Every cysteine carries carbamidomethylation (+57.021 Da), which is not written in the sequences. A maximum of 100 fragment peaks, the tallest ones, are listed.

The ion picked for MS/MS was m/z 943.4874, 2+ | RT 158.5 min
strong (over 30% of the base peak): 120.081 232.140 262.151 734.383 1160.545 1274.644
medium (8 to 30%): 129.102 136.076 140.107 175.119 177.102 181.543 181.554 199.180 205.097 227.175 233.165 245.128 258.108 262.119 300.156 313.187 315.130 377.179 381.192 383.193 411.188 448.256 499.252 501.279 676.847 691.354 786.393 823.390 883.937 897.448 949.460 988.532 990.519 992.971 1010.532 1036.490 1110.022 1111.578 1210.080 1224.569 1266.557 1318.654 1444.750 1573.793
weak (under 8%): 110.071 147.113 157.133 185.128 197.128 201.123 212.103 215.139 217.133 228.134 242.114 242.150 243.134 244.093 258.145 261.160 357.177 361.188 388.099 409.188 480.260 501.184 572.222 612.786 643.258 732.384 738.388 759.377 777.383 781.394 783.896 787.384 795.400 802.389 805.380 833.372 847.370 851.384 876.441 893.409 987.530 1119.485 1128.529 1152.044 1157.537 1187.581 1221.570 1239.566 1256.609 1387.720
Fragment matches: 120.081 [Imm-F] | 136.076 [Imm-Y] | 157.133 [a(2)] | 175.119 [y(1)] | 185.128 [b(2)] | 262.151 [y(2)] | 300.156 [internal EGI] | 313.187 [b(3)] | 315.130 [internal QEG] | 377.179 [y(3)] | 499.252 [b(5)] | 734.383 [y(6)] | 876.441 [b(8)] | 897.448 [y(7)] | 1010.532 [y(8)] | 1111.578 [y(9)] | 1274.644 [y(10)] | 1387.720 [y(11)] | 1444.750 [y(12)] | 1573.793 [y(13)]
Ranking:
1) LAQEGIYTLYPFIN(+0.98)SR [0.99]
Formula: C88H132N20O26
Precursor mass error: -1.0 ppm
Explained intensity: 36%
Cleavages seen: 12 of 15
Species: Homo sapiens
Order not shown by the fragments: L1-A2, P11-I13

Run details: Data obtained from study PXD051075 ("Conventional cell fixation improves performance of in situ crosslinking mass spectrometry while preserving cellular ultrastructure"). Species in the dataset: Escherichia coli and Homo sapiens. The sample: strain: A549; material: cells; treatment: no fixation; dose: 1 mM labeling reagent; time: 30 min labeling; medium: Ham's F-12K with 10% FBS. Peptides were produced with trypsin as the protease. Instrument: Orbitrap Eclipse, HCD.